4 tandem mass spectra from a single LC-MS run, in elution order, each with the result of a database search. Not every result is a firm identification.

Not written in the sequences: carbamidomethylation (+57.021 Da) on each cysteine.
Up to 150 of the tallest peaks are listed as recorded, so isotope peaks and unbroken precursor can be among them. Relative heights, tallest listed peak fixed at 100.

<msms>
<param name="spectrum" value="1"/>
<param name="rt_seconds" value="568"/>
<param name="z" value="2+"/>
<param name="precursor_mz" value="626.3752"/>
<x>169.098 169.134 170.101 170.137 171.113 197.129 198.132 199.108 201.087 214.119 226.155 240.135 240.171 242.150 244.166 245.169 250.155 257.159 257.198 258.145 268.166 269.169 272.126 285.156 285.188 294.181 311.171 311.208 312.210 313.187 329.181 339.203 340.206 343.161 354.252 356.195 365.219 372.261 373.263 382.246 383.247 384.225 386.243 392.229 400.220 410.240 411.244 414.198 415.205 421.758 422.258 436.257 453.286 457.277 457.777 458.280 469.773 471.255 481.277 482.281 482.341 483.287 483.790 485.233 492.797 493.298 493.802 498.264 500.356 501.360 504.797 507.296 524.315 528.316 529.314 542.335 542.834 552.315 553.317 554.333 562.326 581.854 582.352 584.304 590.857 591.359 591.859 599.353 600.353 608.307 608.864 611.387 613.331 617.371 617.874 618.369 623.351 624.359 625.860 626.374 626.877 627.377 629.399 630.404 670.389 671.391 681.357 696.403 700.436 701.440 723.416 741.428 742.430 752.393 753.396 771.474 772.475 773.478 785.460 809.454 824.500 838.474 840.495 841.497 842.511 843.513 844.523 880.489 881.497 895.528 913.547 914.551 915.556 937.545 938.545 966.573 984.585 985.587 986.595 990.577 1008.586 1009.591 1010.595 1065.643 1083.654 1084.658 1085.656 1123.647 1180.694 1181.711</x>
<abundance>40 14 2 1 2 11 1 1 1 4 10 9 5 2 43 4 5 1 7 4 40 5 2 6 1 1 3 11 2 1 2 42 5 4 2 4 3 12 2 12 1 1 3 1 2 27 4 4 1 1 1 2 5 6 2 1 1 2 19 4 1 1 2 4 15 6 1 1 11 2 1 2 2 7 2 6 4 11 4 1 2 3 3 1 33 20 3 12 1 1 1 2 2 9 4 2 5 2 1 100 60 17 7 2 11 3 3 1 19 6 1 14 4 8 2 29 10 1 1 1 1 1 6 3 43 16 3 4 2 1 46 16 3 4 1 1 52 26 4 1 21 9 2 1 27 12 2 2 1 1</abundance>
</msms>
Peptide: unknown

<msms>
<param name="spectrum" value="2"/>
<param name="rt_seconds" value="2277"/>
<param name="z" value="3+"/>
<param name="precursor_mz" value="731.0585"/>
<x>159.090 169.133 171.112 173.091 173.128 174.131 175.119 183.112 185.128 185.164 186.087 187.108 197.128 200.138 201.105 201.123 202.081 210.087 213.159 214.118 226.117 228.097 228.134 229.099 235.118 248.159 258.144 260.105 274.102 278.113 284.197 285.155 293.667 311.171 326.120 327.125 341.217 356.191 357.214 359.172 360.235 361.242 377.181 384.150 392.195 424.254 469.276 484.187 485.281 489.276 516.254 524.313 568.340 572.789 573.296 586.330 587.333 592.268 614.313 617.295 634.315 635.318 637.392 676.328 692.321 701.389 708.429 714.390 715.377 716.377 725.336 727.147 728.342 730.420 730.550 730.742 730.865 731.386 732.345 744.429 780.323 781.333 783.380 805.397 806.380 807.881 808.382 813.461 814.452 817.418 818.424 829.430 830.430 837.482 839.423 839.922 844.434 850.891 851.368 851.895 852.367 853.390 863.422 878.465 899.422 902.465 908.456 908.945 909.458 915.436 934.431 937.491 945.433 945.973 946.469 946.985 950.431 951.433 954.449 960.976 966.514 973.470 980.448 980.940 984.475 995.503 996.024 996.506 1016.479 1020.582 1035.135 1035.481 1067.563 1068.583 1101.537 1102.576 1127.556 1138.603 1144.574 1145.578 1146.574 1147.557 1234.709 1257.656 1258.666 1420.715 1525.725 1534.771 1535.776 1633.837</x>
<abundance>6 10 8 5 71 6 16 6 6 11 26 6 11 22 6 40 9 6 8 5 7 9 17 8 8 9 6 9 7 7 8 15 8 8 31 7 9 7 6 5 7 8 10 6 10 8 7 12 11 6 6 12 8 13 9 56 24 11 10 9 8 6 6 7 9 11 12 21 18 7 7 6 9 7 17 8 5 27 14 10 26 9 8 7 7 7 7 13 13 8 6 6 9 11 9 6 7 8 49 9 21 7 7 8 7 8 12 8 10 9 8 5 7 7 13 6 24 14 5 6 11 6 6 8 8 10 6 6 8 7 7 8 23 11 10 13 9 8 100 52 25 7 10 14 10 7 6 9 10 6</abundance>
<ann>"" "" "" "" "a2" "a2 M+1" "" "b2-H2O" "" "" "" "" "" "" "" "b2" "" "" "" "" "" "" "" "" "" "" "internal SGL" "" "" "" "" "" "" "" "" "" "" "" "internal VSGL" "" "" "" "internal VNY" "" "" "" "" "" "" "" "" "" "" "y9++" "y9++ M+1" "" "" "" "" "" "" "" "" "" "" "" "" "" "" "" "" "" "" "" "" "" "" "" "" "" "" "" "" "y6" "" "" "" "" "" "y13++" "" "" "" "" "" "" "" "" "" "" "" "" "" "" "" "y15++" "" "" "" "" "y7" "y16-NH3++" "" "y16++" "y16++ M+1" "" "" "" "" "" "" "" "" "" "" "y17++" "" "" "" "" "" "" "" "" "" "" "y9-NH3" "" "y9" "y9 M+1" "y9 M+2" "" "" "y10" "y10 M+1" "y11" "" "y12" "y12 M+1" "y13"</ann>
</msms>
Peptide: TVVSGLVNYIPLEEMQNRK with an M+1 precursor - high, 99%

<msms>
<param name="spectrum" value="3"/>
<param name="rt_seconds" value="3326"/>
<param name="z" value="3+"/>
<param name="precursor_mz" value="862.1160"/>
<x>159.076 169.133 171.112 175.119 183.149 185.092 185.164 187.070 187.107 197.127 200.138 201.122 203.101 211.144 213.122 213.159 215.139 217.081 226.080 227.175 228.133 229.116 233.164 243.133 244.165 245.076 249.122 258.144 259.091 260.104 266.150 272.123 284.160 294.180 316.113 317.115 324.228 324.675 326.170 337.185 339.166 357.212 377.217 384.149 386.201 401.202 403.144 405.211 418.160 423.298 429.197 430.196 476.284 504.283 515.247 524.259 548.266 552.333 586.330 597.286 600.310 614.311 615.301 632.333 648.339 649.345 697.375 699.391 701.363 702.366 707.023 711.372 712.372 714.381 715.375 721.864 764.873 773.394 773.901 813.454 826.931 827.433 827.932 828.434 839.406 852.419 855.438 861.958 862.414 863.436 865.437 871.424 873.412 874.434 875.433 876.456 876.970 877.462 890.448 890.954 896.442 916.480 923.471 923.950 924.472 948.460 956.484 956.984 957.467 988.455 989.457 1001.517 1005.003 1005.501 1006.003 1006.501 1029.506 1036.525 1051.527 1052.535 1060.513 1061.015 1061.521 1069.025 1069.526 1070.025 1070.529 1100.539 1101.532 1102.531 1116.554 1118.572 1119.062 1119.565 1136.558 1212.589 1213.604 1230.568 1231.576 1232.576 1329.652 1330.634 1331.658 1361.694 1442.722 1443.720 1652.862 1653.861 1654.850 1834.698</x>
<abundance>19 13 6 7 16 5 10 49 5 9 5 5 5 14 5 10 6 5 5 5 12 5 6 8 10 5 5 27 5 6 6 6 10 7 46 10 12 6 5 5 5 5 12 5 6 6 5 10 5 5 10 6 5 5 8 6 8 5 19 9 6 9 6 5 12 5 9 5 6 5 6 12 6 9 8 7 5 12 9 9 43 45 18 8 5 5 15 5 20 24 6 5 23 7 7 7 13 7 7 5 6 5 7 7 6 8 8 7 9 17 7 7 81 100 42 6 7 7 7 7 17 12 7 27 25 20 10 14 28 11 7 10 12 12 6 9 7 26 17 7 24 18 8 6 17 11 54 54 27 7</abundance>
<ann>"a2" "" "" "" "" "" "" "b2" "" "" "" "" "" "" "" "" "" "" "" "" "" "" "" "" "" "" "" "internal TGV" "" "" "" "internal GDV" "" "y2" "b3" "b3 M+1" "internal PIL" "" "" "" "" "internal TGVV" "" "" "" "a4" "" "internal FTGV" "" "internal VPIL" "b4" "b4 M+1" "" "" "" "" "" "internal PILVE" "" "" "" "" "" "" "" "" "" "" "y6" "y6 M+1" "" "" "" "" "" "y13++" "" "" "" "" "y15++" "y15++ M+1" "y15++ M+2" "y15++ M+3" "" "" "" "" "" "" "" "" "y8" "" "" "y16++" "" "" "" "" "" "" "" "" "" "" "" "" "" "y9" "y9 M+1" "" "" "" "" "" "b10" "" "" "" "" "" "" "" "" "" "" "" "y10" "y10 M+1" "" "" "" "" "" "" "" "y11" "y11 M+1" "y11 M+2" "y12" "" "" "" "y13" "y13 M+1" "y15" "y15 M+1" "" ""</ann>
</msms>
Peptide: GEELFTGVVPILVELDGDVNGHKF - high, 99%

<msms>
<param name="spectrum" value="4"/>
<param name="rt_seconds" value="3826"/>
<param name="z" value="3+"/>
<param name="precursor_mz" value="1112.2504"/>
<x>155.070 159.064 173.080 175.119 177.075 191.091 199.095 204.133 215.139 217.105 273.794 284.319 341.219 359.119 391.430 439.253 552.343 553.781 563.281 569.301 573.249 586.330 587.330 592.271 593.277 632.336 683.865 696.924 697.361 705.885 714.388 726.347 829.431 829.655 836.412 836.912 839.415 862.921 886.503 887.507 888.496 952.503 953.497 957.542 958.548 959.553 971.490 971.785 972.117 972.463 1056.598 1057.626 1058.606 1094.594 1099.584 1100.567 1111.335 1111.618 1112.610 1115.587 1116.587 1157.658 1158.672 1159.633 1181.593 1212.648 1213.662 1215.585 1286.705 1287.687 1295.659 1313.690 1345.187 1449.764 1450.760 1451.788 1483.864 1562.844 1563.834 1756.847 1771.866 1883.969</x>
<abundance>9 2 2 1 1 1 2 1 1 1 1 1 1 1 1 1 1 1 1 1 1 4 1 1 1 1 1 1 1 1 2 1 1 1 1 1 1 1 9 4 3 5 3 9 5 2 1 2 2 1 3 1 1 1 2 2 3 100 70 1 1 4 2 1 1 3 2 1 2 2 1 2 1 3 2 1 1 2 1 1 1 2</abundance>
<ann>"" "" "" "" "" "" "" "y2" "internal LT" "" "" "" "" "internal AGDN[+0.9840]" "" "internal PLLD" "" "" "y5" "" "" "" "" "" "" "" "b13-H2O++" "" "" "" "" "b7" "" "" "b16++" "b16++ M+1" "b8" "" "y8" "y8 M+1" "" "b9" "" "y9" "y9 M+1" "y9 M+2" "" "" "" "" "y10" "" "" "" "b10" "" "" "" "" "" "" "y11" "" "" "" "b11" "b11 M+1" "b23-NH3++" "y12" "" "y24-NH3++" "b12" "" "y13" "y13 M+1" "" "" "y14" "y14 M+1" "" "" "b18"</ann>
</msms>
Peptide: KPAEDGQLIFLTAGDN[+0.9840]VLYETVAPLLDIMGK with an M+2 precursor - fairly high, 90%

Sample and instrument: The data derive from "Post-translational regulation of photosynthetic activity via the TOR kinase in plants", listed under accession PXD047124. Taxonomy: Nicotiana benthamiana. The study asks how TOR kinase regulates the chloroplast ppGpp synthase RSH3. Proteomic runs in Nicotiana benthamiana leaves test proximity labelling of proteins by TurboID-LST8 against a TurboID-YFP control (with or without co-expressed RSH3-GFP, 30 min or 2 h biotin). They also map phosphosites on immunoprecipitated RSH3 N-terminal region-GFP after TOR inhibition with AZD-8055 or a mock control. Agroinfiltrated leaves; biotin-labelled proteins enriched on streptavidin beads, or GFP-fusions immunoprecipitated with anti-GFP nanobody beads; on-bead or S-trap trypsin digestion; C18 nanoLC, Q Exactive Plus positive mode, top-10 DDA. The sample: material: leaf; treatment: vehicle (DMSO). The digestion used trypsin. The fragments were produced by HCD.